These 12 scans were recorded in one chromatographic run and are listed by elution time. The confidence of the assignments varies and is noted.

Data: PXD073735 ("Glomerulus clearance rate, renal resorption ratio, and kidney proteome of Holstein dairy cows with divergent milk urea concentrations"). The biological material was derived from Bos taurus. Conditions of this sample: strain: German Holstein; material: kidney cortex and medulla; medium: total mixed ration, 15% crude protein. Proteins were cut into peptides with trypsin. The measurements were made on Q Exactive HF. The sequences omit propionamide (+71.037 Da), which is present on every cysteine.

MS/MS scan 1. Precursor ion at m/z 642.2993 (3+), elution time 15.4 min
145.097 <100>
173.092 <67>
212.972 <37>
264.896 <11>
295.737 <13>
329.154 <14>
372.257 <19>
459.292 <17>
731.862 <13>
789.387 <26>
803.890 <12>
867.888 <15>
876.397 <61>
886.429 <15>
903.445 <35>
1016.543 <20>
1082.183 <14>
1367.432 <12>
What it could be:
1. TASSDTSEELNSQDSPKK isolated at M+1 (0.90)
PTMs: none | Chemical formula: C76H126N22O36 | Theoretical neutral mass: 1922.8705 Da | Bond coverage: 6 of 17 | Organism: Bos taurus | Precursor neutral mass: 1923.876 Da (M+1 peak) | Order not shown by the fragments: T1-A2, S3-D5, T6-E9, N11-D14, P16-K18
Identified fragments:
145.097 <100> [a2]
173.092 <67> [b2]
212.972 <37> [?]
264.896 <11> [?]
295.737 <13> [?]
329.154 <14> [?]
372.257 <19> [y3]
459.292 <17> [y4]
731.862 <13> [y13²⁺]
789.387 <26> [?]
803.890 <12> [?]
867.888 <15> [y16-NH3²⁺]
876.397 <61> [y16²⁺]
886.429 <15> [y8-NH3]
903.445 <35> [y8]
1016.543 <20> [y9]
1082.183 <14> [?]
1367.432 <12> [?]

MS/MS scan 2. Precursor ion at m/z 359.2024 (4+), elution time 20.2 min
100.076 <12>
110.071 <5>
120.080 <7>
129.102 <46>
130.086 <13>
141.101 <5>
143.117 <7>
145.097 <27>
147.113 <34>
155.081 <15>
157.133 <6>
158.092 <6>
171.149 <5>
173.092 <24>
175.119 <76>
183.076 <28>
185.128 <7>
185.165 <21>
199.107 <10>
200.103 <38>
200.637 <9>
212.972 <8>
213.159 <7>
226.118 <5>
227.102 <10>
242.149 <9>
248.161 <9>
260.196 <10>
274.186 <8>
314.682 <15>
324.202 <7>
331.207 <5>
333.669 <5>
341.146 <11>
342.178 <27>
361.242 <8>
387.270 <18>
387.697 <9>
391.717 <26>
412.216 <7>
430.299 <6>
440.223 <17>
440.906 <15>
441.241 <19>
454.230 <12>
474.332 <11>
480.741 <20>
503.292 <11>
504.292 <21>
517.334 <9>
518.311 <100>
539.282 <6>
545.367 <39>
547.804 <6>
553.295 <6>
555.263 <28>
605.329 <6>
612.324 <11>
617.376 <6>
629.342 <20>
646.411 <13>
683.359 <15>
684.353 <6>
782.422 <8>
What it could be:
1. LPENVVVKDQHR (0.99)
PTMs: none | Chemical formula: C62H104N20O19 | Theoretical neutral mass: 1432.7787 Da | Bond coverage: 9 of 11 | Precursor neutral mass: 1432.780 Da | Specificity: one end was not made by the enzyme | Order not shown by the fragments: D9-H11
Identified fragments:
100.076 <12> [?]
110.071 <5> [Imm-H]
120.080 <7> [?]
129.102 <46> [?]
130.086 <13> [?]
141.101 <5> [?]
143.117 <7> [?]
145.097 <27> [?]
147.113 <34> [?]
155.081 <15> [?]
157.133 <6> [?]
158.092 <6> [y1-NH3]
171.149 <5> [?]
173.092 <24> [?]
175.119 <76> [y1]
183.076 <28> [?]
185.128 <7> [?]
185.165 <21> [?]
199.107 <10> [?]
200.103 <38> [?]
200.637 <9> [?]
212.972 <8> [?]
213.159 <7> [?]
226.118 <5> [?]
227.102 <10> [?]
242.149 <9> [?]
248.161 <9> [?]
260.196 <10> [?]
274.186 <8> [?]
314.682 <15> [?]
324.202 <7> [?]
331.207 <5> [?]
333.669 <5> [y5-NH3²⁺]
341.146 <11> [int(PEN)]
342.178 <27> [y5²⁺]
361.242 <8> [?]
387.270 <18> [?]
387.697 <9> [?]
391.717 <26> [y6²⁺]
412.216 <7> [?]
430.299 <6> [?]
440.223 <17> [?]
440.906 <15> [y11³⁺]
441.241 <19> [y11³⁺ isotope]
454.230 <12> [b4]
474.332 <11> [?]
480.741 <20> [?]
503.292 <11> [?]
504.292 <21> [?]
517.334 <9> [?]
518.311 <100> [?]
539.282 <6> [int(PENVV)]
545.367 <39> [?]
547.804 <6> [y9²⁺]
553.295 <6> [b5]
555.263 <28> [y4]
605.329 <6> [?]
612.324 <11> [y10²⁺]
617.376 <6> [?]
629.342 <20> [?]
646.411 <13> [?]
683.359 <15> [y5]
684.353 <6> [?]
782.422 <8> [y6]

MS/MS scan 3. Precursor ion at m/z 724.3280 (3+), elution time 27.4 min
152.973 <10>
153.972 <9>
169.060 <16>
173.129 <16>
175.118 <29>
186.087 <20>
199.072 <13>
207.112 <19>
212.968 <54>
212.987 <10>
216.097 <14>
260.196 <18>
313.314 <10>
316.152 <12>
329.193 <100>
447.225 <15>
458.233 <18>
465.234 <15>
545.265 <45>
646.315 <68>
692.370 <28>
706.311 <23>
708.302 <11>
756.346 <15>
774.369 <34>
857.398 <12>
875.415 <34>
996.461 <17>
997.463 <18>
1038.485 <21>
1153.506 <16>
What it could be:
1. GQSQSQSNSLDYTQTSEPGR isolated at M+1 (0.98)
PTMs: none | Chemical formula: C86H136N28O38 | Theoretical neutral mass: 2168.9570 Da | Bond coverage: 10 of 19 | Organism: Bos taurus | Precursor neutral mass: 2169.962 Da (M+1 peak) | Order not shown by the fragments: G1-Q2, S3-L10, P18-G19
Identified fragments:
152.973 <10> [?]
153.972 <9> [?]
169.060 <16> [b2-NH3]
173.129 <16> [?]
175.118 <29> [y1]
186.087 <20> [b2]
199.072 <13> [?]
207.112 <19> [?]
212.968 <54> [?]
212.987 <10> [?]
216.097 <14> [int(QS)]
260.196 <18> [?]
313.314 <10> [?]
316.152 <12> [int(SLD)]
329.193 <100> [y3]
447.225 <15> [?]
458.233 <18> [y4]
465.234 <15> [?]
545.265 <45> [y5]
646.315 <68> [y6]
692.370 <28> [?]
706.311 <23> [?]
708.302 <11> [?]
756.346 <15> [?]
774.369 <34> [y7]
857.398 <12> [y8-H2O]
875.415 <34> [y8]
996.461 <17> [?]
997.463 <18> [?]
1038.485 <21> [y9]
1153.506 <16> [y10]

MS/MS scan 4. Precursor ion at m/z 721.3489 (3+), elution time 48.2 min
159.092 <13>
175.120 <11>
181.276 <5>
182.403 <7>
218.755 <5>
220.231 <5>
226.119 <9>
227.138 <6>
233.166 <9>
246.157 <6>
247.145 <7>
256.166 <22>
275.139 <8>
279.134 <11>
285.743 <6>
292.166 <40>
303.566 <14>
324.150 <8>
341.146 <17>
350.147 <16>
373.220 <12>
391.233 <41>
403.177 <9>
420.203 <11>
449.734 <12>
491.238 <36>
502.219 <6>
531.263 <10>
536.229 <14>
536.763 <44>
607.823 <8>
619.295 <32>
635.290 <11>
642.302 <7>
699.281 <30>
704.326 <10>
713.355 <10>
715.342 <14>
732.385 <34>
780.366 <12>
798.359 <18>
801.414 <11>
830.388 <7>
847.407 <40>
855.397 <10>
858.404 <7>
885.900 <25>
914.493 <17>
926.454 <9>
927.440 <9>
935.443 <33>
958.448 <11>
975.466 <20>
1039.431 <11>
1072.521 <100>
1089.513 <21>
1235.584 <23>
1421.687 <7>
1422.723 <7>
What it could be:
1. YKVPDHWYPQDLQACAR isolated at M+1 (0.99)
PTMs: only the fixed ones | Chemical formula: C98H141N27O27S | Theoretical neutral mass: 2160.0211 Da | Bond coverage: 13 of 16 | Organism: Bos taurus | Precursor neutral mass: 2161.025 Da (M+1 peak) | Order not shown by the fragments: Y1-K2, P4-H6
Identified fragments:
159.092 <13> [Imm-W]
175.120 <11> [y1]
181.276 <5> [?]
182.403 <7> [?]
218.755 <5> [?]
220.231 <5> [?]
226.119 <9> [int(PQ)]
227.138 <6> [?]
233.166 <9> [?]
246.157 <6> [y2]
247.145 <7> [?]
256.166 <22> [?]
275.139 <8> [b2-NH3]
279.134 <11> [?]
285.743 <6> [?]
292.166 <40> [b2]
303.566 <14> [?]
324.150 <8> [?]
341.146 <17> [int(PQD)]
350.147 <16> [int(WY)]
373.220 <12> [b3-H2O]
391.233 <41> [b3]
403.177 <9> [y3-NH3]
420.203 <11> [y3]
449.734 <12> [?]
491.238 <36> [y4]
502.219 <6> [?]
531.263 <10> [?]
536.229 <14> [int(PDHW)]
536.763 <44> [y9²⁺]
607.823 <8> [?]
619.295 <32> [y5]
635.290 <11> [?]
642.302 <7> [?]
699.281 <30> [?]
704.326 <10> [?]
713.355 <10> [?]
715.342 <14> [b11²⁺]
732.385 <34> [y6]
780.366 <12> [?]
798.359 <18> [?]
801.414 <11> [?]
830.388 <7> [y7-NH3]
847.407 <40> [y7]
855.397 <10> [?]
858.404 <7> [?]
885.900 <25> [y14²⁺]
914.493 <17> [?]
926.454 <9> [b7]
927.440 <9> [?]
935.443 <33> [y15²⁺]
958.448 <11> [b15²⁺]
975.466 <20> [y8]
1039.431 <11> [?]
1072.521 <100> [y9]
1089.513 <21> [b8]
1235.584 <23> [y10]
1421.687 <7> [y11]
1422.723 <7> [?]

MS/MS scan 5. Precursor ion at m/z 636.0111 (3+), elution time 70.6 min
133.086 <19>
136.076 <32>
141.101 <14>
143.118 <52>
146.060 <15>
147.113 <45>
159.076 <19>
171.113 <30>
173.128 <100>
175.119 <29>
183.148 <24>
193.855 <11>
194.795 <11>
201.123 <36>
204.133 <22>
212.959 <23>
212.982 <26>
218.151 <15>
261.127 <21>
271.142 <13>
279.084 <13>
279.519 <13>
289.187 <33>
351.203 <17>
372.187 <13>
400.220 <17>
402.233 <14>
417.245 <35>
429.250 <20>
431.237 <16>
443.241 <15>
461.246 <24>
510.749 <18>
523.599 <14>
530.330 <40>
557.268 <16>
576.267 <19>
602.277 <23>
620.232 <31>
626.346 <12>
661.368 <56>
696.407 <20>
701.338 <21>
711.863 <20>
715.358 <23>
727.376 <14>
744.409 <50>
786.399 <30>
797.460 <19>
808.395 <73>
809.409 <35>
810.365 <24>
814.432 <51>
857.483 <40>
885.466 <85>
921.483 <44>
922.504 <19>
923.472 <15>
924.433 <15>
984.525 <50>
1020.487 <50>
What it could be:
1. AVLKEGTDAVIM(ox)MLQAAK isolated at M+1 (0.95)
PTMs: oxidation on M12 | Chemical formula: C82H145N21O26S2 | Theoretical neutral mass: 1904.0111 Da | Bond coverage: 11 of 17 | Organism: Bos taurus | Precursor neutral mass: 1905.011 Da (M+1 peak) | Order not shown by the fragments: A1-V2, L3-D8
Identified fragments:
133.086 <19> [?]
136.076 <32> [?]
141.101 <14> [?]
143.118 <52> [a2]
146.060 <15> [?]
147.113 <45> [y1]
159.076 <19> [int(GT)]
171.113 <30> [b2]
173.128 <100> [?]
175.119 <29> [?]
183.148 <24> [?]
193.855 <11> [?]
194.795 <11> [?]
201.123 <36> [y2-NH3]
204.133 <22> [?]
212.959 <23> [?]
212.982 <26> [?]
218.151 <15> [y2]
261.127 <21> [int(IM(ox))]
271.142 <13> [int(QAA)]
279.084 <13> [int(M(ox)M)]
279.519 <13> [?]
289.187 <33> [y3]
351.203 <17> [?]
372.187 <13> [?]
400.220 <17> [y4-NH3]
402.233 <14> [?]
417.245 <35> [y4]
429.250 <20> [y8-CH4SO²⁺]
431.237 <16> [?]
443.241 <15> [b9²⁺]
461.246 <24> [y8²⁺]
510.749 <18> [?]
523.599 <14> [?]
530.330 <40> [y5]
557.268 <16> [?]
576.267 <19> [?]
602.277 <23> [?]
620.232 <31> [?]
626.346 <12> [?]
661.368 <56> [y6]
696.407 <20> [?]
701.338 <21> [?]
711.863 <20> [?]
715.358 <23> [?]
727.376 <14> [?]
744.409 <50> [y7-CH4SO]
786.399 <30> [?]
797.460 <19> [?]
808.395 <73> [y7]
809.409 <35> [?]
810.365 <24> [?]
814.432 <51> [b8]
857.483 <40> [?]
885.466 <85> [b9]
921.483 <44> [y8]
922.504 <19> [?]
923.472 <15> [?]
924.433 <15> [?]
984.525 <50> [b10]
1020.487 <50> [?]

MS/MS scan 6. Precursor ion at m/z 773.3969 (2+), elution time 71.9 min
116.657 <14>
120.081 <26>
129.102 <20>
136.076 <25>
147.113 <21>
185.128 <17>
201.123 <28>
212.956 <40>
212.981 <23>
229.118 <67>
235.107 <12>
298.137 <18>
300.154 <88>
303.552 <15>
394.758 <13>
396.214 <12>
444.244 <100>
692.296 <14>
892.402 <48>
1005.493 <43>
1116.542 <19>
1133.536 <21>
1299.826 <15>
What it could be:
1. DLAIQLGM(diox)LDPAEK (0.85)
PTMs: dioxidation on M8 | Chemical formula: C66H112N16O24S | Theoretical neutral mass: 1544.7756 Da | Bond coverage: 7 of 13 | Precursor neutral mass: 1544.779 Da | Order not shown by the fragments: D1-L2, G7-D10, P11-E13
Identified fragments:
116.657 <14> [?]
120.081 <26> [?]
129.102 <20> [y1-H2O]
136.076 <25> [?]
147.113 <21> [y1]
185.128 <17> [int(LA)]
201.123 <28> [a2]
212.956 <40> [?]
212.981 <23> [?]
229.118 <67> [b2]
235.107 <12> [?]
298.137 <18> [int(PAE)]
300.154 <88> [b3]
303.552 <15> [?]
394.758 <13> [?]
396.214 <12> [?]
444.244 <100> [y4]
692.296 <14> [?]
892.402 <48> [y8]
1005.493 <43> [y9]
1116.542 <19> [?]
1133.536 <21> [y10]
1299.826 <15> [?]

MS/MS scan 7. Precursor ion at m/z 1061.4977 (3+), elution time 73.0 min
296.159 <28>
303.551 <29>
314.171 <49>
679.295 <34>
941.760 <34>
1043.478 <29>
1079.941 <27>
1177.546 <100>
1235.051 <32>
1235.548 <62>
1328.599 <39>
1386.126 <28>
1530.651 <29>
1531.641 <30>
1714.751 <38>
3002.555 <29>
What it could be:
1. EALVNWDPVDQTVLANEQVDEHGCSWR isolated at M+1 (0.55)
Precursor neutral mass: 3181.471 Da (M+1 peak)
Identified fragments:
296.159 <28> [b3-H2O]
303.551 <29> [?]
314.171 <49> [b3]
679.295 <34> [y5]
941.760 <34> [?]
1043.478 <29> [?]
1079.941 <27> [?]
1177.546 <100> [y20²⁺]
1235.051 <32> [y21²⁺]
1235.548 <62> [y21²⁺ isotope]
1328.599 <39> [?]
1386.126 <28> [?]
1530.651 <29> [y12]
1531.641 <30> [y12 isotope]
1714.751 <38> [y14]
3002.555 <29> [?]

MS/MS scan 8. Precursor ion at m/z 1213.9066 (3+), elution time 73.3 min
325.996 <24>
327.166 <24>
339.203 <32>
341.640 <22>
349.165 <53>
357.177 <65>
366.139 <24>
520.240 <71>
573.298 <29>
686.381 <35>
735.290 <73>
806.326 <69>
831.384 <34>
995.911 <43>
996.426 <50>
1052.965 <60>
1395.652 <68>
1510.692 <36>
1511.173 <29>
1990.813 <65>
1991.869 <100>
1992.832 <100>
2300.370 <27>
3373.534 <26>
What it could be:
1. NLEYVTEPIQ(deam)AYIIPSGDAHQSEYIAPCDCR isolated at M+1 (0.60)
2. NLEYVTEPIQAYIIPSGDAHQ(deam)SEYIAPCDCR isolated at M+1 (0.20)
3. NLEYVTEPIQAYIIPSGDAHQSEYIAPCDCR isolated at M+2 (0.10)
Either deamidation, or the instrument picked a heavier isotope.
Organism: Bos taurus | Precursor neutral mass: 3638.698 Da (M+1 peak)
Identified fragments for the first candidate:
325.996 <24> [?]
327.166 <24> [?]
339.203 <32> [?]
341.640 <22> [?]
349.165 <53> [y2]
357.177 <65> [b3]
366.139 <24> [?]
520.240 <71> [b4]
573.298 <29> [?]
686.381 <35> [?]
735.290 <73> [y5]
806.326 <69> [y6]
831.384 <34> [b7-H2O]
995.911 <43> [?]
996.426 <50> [?]
1052.965 <60> [?]
1395.652 <68> [y24²⁺]
1510.692 <36> [y26²⁺]
1511.173 <29> [?]
1990.813 <65> [?]
1991.869 <100> [?]
1992.832 <100> [?]
2300.370 <27> [?]
3373.534 <26> [?]

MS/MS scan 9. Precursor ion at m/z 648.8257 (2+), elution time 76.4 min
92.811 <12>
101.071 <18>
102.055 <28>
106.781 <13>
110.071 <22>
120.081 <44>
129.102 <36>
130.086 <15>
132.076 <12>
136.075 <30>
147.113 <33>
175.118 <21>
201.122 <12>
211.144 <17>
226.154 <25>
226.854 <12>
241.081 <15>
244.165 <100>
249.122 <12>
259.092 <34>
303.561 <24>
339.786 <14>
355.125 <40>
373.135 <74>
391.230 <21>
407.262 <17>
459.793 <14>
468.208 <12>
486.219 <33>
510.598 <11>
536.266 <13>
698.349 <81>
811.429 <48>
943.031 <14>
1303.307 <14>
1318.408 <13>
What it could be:
1. (fo)-TENLLGSYFPK (0.90)
PTMs: formylation on the N-terminus | Chemical formula: C60H89N13O19 | Theoretical neutral mass: 1295.6398 Da | Bond coverage: 7 of 10 | Organism: Bos taurus | Precursor neutral mass: 1295.637 Da | Order not shown by the fragments: T1-E2, G6-Y8
Identified fragments:
92.811 <12> [?]
101.071 <18> [?]
102.055 <28> [a1]
106.781 <13> [?]
110.071 <22> [?]
120.081 <44> [Imm-F]
129.102 <36> [y1-H2O]
130.086 <15> [y1-NH3]
132.076 <12> [?]
136.075 <30> [Imm-Y]
147.113 <33> [y1]
175.118 <21> [?]
201.122 <12> [?]
211.144 <17> [?]
226.154 <25> [y2-H2O]
226.854 <12> [?]
241.081 <15> [b2-H2O]
244.165 <100> [y2]
249.122 <12> [?]
259.092 <34> [b2]
303.561 <24> [?]
339.786 <14> [?]
355.125 <40> [b3-H2O]
373.135 <74> [b3]
391.230 <21> [y3]
407.262 <17> [?]
459.793 <14> [?]
468.208 <12> [b4-H2O]
486.219 <33> [b4]
510.598 <11> [?]
536.266 <13> [?]
698.349 <81> [y6]
811.429 <48> [y7]
943.031 <14> [?]
1303.307 <14> [?]
1318.408 <13> [?]

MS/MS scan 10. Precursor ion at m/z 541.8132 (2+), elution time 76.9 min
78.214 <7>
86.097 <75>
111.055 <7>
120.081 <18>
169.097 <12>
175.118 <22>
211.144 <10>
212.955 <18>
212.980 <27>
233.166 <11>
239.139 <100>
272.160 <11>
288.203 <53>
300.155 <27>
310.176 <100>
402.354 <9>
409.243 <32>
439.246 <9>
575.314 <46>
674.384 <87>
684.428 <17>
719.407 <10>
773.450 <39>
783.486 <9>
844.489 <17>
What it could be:
1. (fo)-LPAVVTADLR (0.90)
PTMs: formylation on the N-terminus | Chemical formula: C48H83N13O15 | Theoretical neutral mass: 1081.6132 Da | Bond coverage: 6 of 9 | Precursor neutral mass: 1081.612 Da | Order not shown by the fragments: L1-P2, T6-D8
Identified fragments:
78.214 <7> [?]
86.097 <75> [Imm-L/I]
111.055 <7> [?]
120.081 <18> [?]
169.097 <12> [int(PA)]
175.118 <22> [y1]
211.144 <10> [a2]
212.955 <18> [?]
212.980 <27> [?]
233.166 <11> [?]
239.139 <100> [b2]
272.160 <11> [int(VTA)]
288.203 <53> [y2]
300.155 <27> [int(ADL)]
310.176 <100> [b3]
402.354 <9> [?]
409.243 <32> [b4]
439.246 <9> [?]
575.314 <46> [y5]
674.384 <87> [y6]
684.428 <17> [?]
719.407 <10> [?]
773.450 <39> [y7]
783.486 <9> [?]
844.489 <17> [y8]

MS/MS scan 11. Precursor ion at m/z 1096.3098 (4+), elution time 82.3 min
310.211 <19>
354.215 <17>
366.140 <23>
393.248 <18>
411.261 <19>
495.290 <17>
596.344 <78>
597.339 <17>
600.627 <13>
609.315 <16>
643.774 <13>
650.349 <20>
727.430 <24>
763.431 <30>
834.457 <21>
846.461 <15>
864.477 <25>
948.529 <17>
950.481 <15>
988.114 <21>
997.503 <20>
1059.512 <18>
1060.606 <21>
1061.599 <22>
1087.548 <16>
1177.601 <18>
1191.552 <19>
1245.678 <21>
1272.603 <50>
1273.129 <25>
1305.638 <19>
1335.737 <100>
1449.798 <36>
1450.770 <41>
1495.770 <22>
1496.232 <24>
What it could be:
1. GQPVLTPPDQLVIANIDQSDFEGFSYVNPQFVHPILQSAV isolated at M+2 (0.35)
2. GQPVLTPPDQLVIANIDQSDFEGFSYVN(deam)PQFVHPILQSAV isolated at M+1 (0.15)
3. GQPVLTPPDQLVIAN(deam)IDQSDFEGFSYVNPQFVHPILQSAV isolated at M+1 (0.05)
Either deamidation, or the instrument picked a heavier isotope.
Precursor neutral mass: 4381.210 Da (M+2 peak)
Identified fragments for the first candidate:
310.211 <19> [int(PVL)]
354.215 <17> [?]
366.140 <23> [?]
393.248 <18> [?]
411.261 <19> [int(PVLT)]
495.290 <17> [b5]
596.344 <78> [b6]
597.339 <17> [?]
600.627 <13> [?]
609.315 <16> [int(PQFVH)]
643.774 <13> [?]
650.349 <20> [int(PPDQLV)]
727.430 <24> [y7]
763.431 <30> [?]
834.457 <21> [?]
846.461 <15> [?]
864.477 <25> [y8]
948.529 <17> [?]
950.481 <15> [?]
988.114 <21> [?]
997.503 <20> [?]
1059.512 <18> [?]
1060.606 <21> [?]
1061.599 <22> [?]
1087.548 <16> [?]
1177.601 <18> [?]
1191.552 <19> [?]
1245.678 <21> [b12]
1272.603 <50> [?]
1273.129 <25> [?]
1305.638 <19> [?]
1335.737 <100> [y12]
1449.798 <36> [y13]
1450.770 <41> [?]
1495.770 <22> [?]
1496.232 <24> [?]

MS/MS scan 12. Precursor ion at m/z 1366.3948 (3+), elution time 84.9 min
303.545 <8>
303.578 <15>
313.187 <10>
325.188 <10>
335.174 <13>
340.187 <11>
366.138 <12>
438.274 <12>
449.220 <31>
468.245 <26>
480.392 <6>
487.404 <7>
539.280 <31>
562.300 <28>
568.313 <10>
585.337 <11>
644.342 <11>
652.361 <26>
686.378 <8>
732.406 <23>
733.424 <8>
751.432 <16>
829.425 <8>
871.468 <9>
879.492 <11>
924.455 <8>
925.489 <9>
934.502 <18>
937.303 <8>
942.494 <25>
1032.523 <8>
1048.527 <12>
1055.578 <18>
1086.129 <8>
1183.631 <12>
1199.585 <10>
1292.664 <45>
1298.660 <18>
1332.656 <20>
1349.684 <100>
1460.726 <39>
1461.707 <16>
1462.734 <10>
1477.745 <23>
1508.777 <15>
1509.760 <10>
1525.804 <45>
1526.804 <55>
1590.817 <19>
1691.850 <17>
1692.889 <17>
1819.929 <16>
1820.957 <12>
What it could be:
1. INPLFTGQALQENVPEIQALVQTLQGPFNTTGLLNMGK isolated at M+2 (0.95)
PTMs: none | Chemical formula: C183H296N48O56S | Theoretical neutral mass: 4094.1511 Da | Bond coverage: 21 of 37 | Organism: Bos taurus | Precursor neutral mass: 4096.163 Da (M+2 peak) | Order not shown by the fragments: I1-P3, G7-Q8, E12-V14, P15-V21, P27-F28, G32-L33, M36-K38
Identified fragments:
303.545 <8> [?]
303.578 <15> [?]
313.187 <10> [int(QAL)]
325.188 <10> [b3]
335.174 <13> [y3]
340.187 <11> [int(PEI)]
366.138 <12> [?]
438.274 <12> [b4]
449.220 <31> [y4]
468.245 <26> [int(PEIQ)]
480.392 <6> [?]
487.404 <7> [?]
539.280 <31> [int(PEIQA)]
562.300 <28> [y5]
568.313 <10> [b5-NH3]
585.337 <11> [b5]
644.342 <11> [int(PLFTGQ)]
652.361 <26> [int(PEIQAL)]
686.378 <8> [b6]
732.406 <23> [y7]
733.424 <8> [?]
751.432 <16> [?]
829.425 <8> [?]
871.468 <9> [b8]
879.492 <11> [?]
924.455 <8> [?]
925.489 <9> [b9-NH3]
934.502 <18> [y9]
937.303 <8> [?]
942.494 <25> [b9]
1032.523 <8> [?]
1048.527 <12> [y10]
1055.578 <18> [b10]
1086.129 <8> [?]
1183.631 <12> [b11]
1199.585 <10> [?]
1292.664 <45> [y12]
1298.660 <18> [?]
1332.656 <20> [y13-NH3]
1349.684 <100> [y13]
1460.726 <39> [y14-NH3]
1461.707 <16> [?]
1462.734 <10> [?]
1477.745 <23> [y14]
1508.777 <15> [b14-NH3]
1509.760 <10> [?]
1525.804 <45> [b14]
1526.804 <55> [b14 isotope]
1590.817 <19> [y15]
1691.850 <17> [y16]
1692.889 <17> [?]
1819.929 <16> [y17]
1820.957 <12> [y34-NH3²⁺]